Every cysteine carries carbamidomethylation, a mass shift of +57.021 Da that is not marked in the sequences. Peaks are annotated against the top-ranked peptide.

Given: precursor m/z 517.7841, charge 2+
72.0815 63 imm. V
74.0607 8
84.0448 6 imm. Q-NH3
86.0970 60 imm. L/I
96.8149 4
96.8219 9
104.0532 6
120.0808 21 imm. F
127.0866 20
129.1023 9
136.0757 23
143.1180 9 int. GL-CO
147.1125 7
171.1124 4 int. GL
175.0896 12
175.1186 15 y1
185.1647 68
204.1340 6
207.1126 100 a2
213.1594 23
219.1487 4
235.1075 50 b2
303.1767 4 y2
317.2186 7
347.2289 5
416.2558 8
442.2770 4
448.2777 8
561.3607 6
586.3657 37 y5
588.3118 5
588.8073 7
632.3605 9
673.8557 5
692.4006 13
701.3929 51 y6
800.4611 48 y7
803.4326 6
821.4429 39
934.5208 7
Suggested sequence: SFVDGLLQR (prob. 99%)
Mass error: -1.9 ppm; Intensity explained: 59%; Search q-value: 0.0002; Precursor neutral mass: 1033.554 Da; Order taken from the database: S1-F2, G5-L7

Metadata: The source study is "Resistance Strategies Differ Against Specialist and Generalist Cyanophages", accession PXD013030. The digesting enzyme was trypsin. Setup: Q Exactive, HCD.